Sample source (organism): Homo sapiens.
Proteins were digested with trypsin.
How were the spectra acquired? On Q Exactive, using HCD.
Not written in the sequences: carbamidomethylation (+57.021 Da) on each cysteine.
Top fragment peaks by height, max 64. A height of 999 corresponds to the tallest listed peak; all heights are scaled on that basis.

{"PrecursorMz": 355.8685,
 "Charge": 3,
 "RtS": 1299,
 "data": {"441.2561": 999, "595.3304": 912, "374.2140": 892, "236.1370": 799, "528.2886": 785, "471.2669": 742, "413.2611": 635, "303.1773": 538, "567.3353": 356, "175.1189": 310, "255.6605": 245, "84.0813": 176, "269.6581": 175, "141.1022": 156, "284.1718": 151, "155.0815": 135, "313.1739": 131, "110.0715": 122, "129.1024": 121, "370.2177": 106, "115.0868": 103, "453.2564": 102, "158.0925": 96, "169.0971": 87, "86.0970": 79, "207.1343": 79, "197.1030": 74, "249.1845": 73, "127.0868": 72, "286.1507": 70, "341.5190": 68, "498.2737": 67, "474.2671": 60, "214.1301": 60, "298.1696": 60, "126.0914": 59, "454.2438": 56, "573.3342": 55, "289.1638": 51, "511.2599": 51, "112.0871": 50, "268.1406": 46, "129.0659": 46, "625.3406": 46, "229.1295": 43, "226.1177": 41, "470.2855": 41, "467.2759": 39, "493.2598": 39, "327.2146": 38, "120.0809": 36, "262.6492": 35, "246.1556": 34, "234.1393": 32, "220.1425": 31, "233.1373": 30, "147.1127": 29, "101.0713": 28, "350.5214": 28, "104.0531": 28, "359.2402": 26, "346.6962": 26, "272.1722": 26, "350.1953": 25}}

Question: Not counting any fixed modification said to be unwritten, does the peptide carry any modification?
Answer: No modification to report.

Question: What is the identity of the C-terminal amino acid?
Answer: That is arginine (R).

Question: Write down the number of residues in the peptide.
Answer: It contains 12 residues.

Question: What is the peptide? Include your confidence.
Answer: GRVGAPGPAGAR
Estimated confidence: 99%
Next best: none close

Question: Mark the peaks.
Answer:
101.0713	internal GA-CO
112.0871	R-NH3 immonium
127.0868	internal PG-CO
129.0659	internal GA
141.1022	internal AP-CO
155.0815	internal PG
158.0925	y1-NH3
169.0971	internal AP
175.1189	y1
197.1030	b2-NH3
214.1301	b2
226.1177	internal GAP
229.1295	y2-NH3
236.1370	y5(2+)
246.1556	y2
269.6581	b6(2+)
286.1507	y3-NH3
289.1638	b7-H2O(2+)
298.1696	b7(2+)
303.1773	y3
313.1739	y7(2+)
346.6962	b8(2+)
350.1953	precursor-NH3(3+)
370.2177	b4
374.2140	y4
413.2611	a5
441.2561	b5
454.2438	y5-NH3
471.2669	y5
511.2599	y6-NH3
528.2886	y6
567.3353	a7
595.3304	b7
625.3406	y7

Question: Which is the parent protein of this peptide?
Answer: Collagen alpha-2(I) chain (COL1A2, P08123), residues 223 to 234.

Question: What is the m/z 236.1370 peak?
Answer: The annotation at m/z 236.1370 is y5(2+), which stands for the last 5 residues (PAGAR), charge 2+.